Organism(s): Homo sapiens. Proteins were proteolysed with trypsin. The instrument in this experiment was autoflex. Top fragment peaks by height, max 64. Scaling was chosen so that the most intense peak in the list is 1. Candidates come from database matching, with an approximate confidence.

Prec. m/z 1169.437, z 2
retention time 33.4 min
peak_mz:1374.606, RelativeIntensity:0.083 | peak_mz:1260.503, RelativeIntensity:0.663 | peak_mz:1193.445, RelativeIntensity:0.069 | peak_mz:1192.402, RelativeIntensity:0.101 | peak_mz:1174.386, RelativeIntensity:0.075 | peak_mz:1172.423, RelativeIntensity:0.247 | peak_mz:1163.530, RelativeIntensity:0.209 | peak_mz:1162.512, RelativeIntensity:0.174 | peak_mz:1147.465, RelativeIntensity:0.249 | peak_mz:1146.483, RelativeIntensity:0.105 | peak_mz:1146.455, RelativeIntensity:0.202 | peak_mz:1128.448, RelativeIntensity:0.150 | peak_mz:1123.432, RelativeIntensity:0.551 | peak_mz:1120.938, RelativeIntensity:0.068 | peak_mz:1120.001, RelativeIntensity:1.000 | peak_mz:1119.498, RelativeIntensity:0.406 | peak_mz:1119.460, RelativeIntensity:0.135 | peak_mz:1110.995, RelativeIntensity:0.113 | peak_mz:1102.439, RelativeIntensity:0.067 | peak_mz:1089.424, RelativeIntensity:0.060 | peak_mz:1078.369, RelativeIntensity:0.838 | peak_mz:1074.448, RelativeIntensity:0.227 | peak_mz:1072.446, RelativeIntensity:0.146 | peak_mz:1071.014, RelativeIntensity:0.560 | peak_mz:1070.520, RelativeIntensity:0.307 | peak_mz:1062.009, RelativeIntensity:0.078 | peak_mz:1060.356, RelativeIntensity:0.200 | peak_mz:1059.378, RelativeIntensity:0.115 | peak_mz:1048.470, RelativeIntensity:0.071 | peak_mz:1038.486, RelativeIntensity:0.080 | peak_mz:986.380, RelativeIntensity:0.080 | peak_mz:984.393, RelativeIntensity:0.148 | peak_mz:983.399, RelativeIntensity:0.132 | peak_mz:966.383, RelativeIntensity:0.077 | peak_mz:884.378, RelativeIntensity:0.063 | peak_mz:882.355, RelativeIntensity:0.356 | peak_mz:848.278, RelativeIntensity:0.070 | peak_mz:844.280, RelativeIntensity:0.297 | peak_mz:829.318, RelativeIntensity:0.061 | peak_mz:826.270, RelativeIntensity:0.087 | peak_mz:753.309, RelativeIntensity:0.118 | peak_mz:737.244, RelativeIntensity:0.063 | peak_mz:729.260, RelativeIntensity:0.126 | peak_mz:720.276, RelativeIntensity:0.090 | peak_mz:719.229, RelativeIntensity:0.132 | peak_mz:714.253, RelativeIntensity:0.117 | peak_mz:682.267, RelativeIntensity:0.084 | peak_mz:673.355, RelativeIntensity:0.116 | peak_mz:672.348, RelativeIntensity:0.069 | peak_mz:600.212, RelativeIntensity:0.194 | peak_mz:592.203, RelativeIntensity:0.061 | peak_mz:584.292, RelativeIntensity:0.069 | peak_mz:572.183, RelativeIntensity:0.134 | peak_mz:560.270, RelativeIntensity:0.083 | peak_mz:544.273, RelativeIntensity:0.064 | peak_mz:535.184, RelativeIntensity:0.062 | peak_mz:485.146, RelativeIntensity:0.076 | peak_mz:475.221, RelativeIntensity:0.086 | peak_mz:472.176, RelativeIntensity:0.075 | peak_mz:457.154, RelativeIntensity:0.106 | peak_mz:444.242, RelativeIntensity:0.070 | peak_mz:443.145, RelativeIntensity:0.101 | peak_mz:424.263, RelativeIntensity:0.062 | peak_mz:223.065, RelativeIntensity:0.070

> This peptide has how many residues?
Its length is 19 residues.

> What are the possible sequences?
RVS[Phospho]VC[Carbamidomethyl]AETYNPDEEEEDTD
How sure: confident

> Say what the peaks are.
424.263 → b4-H3PO4
584.292 → b5-H3PO4
600.212 → int(PDEEE)
682.267 → b5
719.229 → y6-H2O
737.244 → y6
753.309 → b6
848.278 → y7-H2O
882.355 → b7
966.383 → b8-NH3
983.399 → b8
986.380 → b16-NH3²⁺
1048.470 → b9-H3PO4
1060.356 → y9-H2O
1078.369 → y9
1128.448 → b9-H2O
1146.455 → b9
1147.465 → b9 iso1
1162.512 → b10-H3PO4
1174.386 → y10-H2O
1192.402 → y10
1260.503 → b10
1374.606 → b12-H3PO4